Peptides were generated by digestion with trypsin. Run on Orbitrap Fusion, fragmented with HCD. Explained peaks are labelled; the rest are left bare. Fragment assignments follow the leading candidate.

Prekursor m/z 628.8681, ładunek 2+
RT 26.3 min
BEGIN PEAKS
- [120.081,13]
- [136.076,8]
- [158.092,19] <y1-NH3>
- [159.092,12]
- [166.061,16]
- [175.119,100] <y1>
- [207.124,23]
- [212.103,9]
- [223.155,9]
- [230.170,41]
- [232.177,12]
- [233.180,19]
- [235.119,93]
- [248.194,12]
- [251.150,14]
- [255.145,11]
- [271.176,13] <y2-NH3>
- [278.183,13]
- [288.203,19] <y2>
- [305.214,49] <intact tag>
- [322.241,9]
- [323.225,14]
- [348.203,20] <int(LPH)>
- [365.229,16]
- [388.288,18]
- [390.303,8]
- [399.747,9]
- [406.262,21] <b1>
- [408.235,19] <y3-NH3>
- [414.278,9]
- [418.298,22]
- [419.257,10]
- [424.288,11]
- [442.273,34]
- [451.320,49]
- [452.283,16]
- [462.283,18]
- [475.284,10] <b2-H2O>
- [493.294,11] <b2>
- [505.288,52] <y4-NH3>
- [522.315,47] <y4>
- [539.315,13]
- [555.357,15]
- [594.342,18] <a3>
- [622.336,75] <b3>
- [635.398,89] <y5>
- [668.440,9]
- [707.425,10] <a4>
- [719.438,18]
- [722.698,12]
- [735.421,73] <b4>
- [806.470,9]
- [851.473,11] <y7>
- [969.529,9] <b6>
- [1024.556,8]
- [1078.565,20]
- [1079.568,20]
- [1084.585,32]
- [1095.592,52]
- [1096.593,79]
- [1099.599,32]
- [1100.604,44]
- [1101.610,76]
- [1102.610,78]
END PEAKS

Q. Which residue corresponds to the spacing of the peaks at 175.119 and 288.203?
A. The residue matching the gap of 113.084 is leucine or isoleucine (L/I), residue mass 113.084.

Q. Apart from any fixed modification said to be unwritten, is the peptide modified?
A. Yes; a TMTpro tag on the N-terminus.

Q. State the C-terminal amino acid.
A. R (arginine).

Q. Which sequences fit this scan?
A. (+304.21)-TSELPHLR [0.99]

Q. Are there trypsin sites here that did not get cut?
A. The peptide contains none.

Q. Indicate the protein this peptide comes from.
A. Unconventional myosin-Va (Myo5a, Q9QYF3), residues 56 to 63.

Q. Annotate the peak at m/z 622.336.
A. m/z 622.336 is labelled b3, which refers to the first 3 residues (TSE), charge 1+.